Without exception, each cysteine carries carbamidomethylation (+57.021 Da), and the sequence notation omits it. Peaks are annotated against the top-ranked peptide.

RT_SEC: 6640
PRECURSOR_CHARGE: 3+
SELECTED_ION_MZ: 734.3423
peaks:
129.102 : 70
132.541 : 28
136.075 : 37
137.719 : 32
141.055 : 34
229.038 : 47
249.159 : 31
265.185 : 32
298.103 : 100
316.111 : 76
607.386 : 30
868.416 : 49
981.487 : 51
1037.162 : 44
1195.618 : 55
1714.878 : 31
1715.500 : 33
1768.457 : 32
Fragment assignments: 868.416: y8, 981.487: y9, 1195.618: y11, 316.111: b3, 298.103: b3-H2O
Top candidate: [Acetyl]-GSELETAM[Oxidation]ETLINVFHAHSG
Confidence: 0.60
Could also be: anything else - 0.40
Precursor neutral mass: 2200.005 Da

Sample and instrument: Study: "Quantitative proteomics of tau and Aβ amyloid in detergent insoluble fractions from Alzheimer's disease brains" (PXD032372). Origin (species): Homo sapiens. Experimental condition: material: frontal cortex; clinical group: Alzheimer's disease. Proteolytic enzyme: Lys-N. Precursors were fragmented using HCD; instrument: Orbitrap Eclipse.